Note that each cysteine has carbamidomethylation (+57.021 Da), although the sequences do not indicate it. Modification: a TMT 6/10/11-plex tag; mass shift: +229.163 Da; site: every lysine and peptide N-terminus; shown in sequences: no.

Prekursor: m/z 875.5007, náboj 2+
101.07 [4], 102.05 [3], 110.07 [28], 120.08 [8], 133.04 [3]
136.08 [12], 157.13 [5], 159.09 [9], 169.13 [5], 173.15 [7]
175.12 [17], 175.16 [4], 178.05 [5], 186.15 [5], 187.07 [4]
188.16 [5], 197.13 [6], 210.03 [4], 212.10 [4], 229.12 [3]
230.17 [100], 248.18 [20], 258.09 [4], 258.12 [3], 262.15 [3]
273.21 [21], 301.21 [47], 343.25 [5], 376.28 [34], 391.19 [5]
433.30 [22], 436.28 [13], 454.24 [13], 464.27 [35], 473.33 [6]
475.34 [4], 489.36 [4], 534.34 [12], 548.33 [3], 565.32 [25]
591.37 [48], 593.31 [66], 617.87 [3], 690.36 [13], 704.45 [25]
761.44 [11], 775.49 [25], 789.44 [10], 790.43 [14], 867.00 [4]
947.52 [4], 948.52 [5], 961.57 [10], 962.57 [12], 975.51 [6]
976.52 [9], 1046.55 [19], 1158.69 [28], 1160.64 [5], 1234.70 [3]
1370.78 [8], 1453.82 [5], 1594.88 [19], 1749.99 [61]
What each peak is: 376.28 y1, 433.30 y2, 534.34 y3, 591.37 y4, 704.45 y5, 775.49 y6, 961.57 y7, 301.21 b1, 464.27 b2, 593.31 b3, 690.36 b4, 789.44 b5, 975.51 b6, 1046.55 b7, 273.21 a1, 436.28 a2, 565.32 a3, 761.44 a5, 947.52 a6, 1749.99 precursor, 169.13 internal-PV-CO, 197.13 internal-PV, 258.12 internal-WA, 454.24 internal-PVWA, 102.05 imm. E, 136.08 imm. Y, 159.09 imm. W, 230.17 cleaved tag, 948.52 a6 isotope, 962.57 y7 isotope
Ranking:
  AYEPVWAIGTGK | 99%
Elemental formula: C77[13C]8H130N16[15N]2O21 | Calculated monoisotopic mass: 1748.9867 Da | Precursor error: +0.1 ppm | Backbone bonds with an ion: 11 of 11 | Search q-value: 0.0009 | From protein: Triosephosphate isomerase (TPI1, P60174) | Residues: 164-175 | Termini: one end was not made by the enzyme | Order not fixed by the main ion series: none

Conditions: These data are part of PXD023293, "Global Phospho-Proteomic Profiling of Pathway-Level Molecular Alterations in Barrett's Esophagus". Material from Homo sapiens was analysed. Sample details: material: esophageal biopsy; multiplexed: Barrett's esophagus, paired adjacent normal and non-Barrett's control biopsies. Protein digestion was performed with trypsin. Mass spectrometer: Q Exactive HF-X. Fragment peaks have been charge-reduced to 1+ wherever their charge could be determined.